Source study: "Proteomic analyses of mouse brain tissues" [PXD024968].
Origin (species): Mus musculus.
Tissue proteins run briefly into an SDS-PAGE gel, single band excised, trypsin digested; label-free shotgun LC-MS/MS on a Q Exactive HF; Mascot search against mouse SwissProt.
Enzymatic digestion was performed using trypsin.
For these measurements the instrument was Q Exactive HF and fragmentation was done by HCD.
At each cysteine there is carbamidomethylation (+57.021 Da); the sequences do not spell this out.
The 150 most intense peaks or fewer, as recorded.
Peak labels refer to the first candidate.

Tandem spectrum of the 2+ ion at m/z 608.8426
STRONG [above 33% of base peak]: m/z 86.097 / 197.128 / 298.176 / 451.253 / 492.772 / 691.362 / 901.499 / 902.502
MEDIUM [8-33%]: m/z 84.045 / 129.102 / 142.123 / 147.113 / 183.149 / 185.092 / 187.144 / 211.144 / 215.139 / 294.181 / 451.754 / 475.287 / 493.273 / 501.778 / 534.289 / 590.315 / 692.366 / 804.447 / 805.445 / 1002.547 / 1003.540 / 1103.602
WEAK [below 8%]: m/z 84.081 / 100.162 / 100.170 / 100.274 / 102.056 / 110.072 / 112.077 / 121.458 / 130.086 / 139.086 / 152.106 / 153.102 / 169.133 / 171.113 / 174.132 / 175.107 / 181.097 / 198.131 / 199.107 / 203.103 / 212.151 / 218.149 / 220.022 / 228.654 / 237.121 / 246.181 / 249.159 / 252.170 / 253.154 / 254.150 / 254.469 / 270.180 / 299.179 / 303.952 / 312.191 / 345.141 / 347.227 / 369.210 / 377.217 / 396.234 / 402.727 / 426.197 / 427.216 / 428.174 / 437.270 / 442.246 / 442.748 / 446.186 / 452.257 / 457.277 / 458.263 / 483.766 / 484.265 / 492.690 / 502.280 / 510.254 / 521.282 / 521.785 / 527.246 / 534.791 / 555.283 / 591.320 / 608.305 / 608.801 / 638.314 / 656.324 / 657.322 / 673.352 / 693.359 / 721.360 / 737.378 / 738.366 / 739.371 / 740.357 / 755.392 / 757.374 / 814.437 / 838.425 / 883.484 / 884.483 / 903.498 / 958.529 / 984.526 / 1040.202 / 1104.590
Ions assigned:
y1 +K 147.113
y2 +V 246.181
y3 +T 347.227
y4 +Q 475.287
y5 +D 590.315
y6 +T 691.362
y7 +L 804.447
y7^2+ 402.727
y8 +P 901.499
y8^2+ 451.253
y9 +T 1002.547
y9^2+ 501.778
y10 +T 1103.602
b2 +IT 215.139
y1-18 129.102
y1-17 130.086
y4-18 457.277
y4-17 458.263
y6-18 673.352
y8-18 883.484
y8-18^2+ 442.246
y9-18^2+ 492.772
b2-18 197.128
b3-18 298.176
a2 187.144
TP-28 internal 171.113
TT-28 internal 175.107
TP-18 internal 181.097
PL-28 internal 183.149
TT-18 internal 185.092
TP internal 199.107
TT internal 203.103
PL internal 211.144
TPL-18 internal 294.181
TPL internal 312.191
TDQ internal 345.141
PLTD internal 427.216
TDQT internal 446.186
PLTDQT internal 656.324
imm(Q-17) 84.045
imm(K-17) 84.081
imm(L/I) 86.097
b2-18 M+1 198.131
b3-18 M+1 299.179
y8-18^2+ M+1 442.748
y8^2+ M+1 451.754
y8^2+ M+2 452.257
y9-18^2+ M+1 493.273
y9^2+ M+1 502.280
y5 M+1 591.320
PLTDQT internal M+1 657.322
y6 M+1 692.366
y7 M+1 805.445
y8-18 M+1 884.483
y8 M+1 902.502
y8 M+2 903.498
Call: ITTPLTDQTVK - 0.99
PTMs: none; Calculated mass: 1215.6711 Da; Intensity explained: 81%